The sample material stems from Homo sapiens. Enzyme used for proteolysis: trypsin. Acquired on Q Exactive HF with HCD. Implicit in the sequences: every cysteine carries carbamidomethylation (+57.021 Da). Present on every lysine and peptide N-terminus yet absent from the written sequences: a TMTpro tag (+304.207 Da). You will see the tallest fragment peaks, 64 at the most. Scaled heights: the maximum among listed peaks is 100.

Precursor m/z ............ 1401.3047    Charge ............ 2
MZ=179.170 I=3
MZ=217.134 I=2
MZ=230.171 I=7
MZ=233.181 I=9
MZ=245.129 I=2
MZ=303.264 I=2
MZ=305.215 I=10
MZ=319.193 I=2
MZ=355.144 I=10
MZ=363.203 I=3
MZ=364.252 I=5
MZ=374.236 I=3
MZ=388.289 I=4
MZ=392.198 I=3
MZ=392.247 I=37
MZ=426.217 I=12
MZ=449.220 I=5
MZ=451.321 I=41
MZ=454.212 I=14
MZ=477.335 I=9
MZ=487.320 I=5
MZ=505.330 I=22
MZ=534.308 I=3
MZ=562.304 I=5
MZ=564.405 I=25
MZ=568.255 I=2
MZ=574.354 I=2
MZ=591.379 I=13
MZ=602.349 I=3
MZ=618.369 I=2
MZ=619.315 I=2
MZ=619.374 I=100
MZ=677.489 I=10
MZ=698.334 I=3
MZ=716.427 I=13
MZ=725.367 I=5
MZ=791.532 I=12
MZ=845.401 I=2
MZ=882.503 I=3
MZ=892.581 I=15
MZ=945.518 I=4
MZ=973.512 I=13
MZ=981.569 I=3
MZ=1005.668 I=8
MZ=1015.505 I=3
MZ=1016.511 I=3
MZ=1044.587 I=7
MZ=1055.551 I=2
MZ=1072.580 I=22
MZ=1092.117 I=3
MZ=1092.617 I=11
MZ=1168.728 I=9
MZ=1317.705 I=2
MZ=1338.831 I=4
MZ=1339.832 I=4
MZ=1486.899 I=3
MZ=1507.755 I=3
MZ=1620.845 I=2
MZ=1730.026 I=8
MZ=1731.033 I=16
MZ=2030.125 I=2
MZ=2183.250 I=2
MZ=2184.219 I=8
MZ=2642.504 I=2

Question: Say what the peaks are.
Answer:
  451.321 y(1)
  564.405 y(2)
  677.489 y(3)
  791.532 y(4)
  892.581 y(5)
  1005.668 y(6)
  1168.728 y(7)
  1338.831 y(9)
  1730.026 y(12)
  1092.117 y(16) 2+
  392.247 b(1)
  505.330 b(2)
  619.374 b(3)
  716.427 b(4)
  973.512 b(6)
  1072.580 b(7)
  487.320 b(2)-H2O
  602.349 b(3)-NH3
  1055.551 b(7)-NH3
  364.252 a(1)
  477.335 a(2)
  591.379 a(3)
  945.518 a(6)
  1044.587 a(7)
  217.134 int(PF-CO)
  245.129 int(PF)
  355.144 int(PPC)
  392.198 int(PFF)
  449.220 int(PFFG)
  454.212 int(PPCV)
  562.304 int(PFFGI)
  698.334 int(PPCVPF)
  725.367 int(PFFGIY)
  305.215 tag ion
  1339.832 y(9) isotope
  1731.033 y(12) isotope

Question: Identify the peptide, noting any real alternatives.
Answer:
1. SINPPCVPFFGIYLTNILK [0.99]

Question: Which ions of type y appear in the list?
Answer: y1, y2, y3, y4, y5, y6, y7, y9, y12 and y16.

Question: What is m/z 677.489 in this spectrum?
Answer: The ion at m/z 677.489 is y(3), corresponding to the last 3 residues (ILK), charge 1+.

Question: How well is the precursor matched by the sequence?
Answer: m/z (calc) = 1401.2996; error = +3.6 ppm.

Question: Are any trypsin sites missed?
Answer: Count: 0.